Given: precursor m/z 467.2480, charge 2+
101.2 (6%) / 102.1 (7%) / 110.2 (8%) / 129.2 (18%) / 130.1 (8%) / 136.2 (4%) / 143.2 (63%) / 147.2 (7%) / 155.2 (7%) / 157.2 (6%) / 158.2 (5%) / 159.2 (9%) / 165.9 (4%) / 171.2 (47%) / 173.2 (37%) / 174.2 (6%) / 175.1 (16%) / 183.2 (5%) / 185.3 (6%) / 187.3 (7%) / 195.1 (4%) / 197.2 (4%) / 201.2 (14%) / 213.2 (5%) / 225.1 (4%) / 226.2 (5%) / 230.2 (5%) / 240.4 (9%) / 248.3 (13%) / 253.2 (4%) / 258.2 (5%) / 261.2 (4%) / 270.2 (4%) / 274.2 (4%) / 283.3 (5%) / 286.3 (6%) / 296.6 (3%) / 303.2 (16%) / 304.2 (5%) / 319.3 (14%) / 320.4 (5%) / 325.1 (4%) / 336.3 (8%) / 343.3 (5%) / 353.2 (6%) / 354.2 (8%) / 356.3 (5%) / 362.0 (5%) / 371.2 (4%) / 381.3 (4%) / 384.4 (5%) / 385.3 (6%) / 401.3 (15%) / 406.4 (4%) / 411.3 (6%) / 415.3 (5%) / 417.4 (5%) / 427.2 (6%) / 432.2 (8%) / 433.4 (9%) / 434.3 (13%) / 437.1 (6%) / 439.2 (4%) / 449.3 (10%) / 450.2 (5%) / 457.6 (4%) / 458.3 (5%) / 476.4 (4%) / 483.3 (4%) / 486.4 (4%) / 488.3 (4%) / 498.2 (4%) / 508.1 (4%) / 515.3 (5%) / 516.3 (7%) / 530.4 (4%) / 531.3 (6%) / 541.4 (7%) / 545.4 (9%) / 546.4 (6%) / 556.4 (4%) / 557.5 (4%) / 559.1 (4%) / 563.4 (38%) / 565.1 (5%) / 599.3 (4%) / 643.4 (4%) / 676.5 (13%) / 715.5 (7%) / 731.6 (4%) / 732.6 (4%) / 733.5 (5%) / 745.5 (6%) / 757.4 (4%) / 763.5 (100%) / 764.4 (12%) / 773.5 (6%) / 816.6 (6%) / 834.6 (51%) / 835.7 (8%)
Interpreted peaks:
| m/z | ion |
|---|---|
| 147.2 | y1 +K |
| 248.3 | y2 +T |
| 319.3 | y3 +A |
| 434.3 | y4 +D |
| 563.4 | y5 +E |
| 676.5 | y6 +I |
| 763.5 | y7 +S |
| 834.6 | y8 +A |
| 171.2 | b2 +VA |
| 258.2 | b3 +S |
| 129.2 | y1-H2O |
| 545.4 | y5-H2O |
| 816.6 | y8-H2O |
| 143.2 | a2 |
| 764.4 | y7 13C |
| 835.7 | y8 13C |
Matches:
#1 VASIEDATK - 99%
Mods: none; Chemical formula: C39H68N10O16; Monoisotopic mass: 932.4815 Da; Protein: Ketol-acid reductoisomerase (NADP(+)) (ilvC, Q9RU74); Neutral mass: 932.481 Da; Order taken from the database: none

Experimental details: Cleaved with trypsin. The experiment used HCD for fragmentation. Low-resolution MS/MS; allow 0.5 m/z on fragment masses.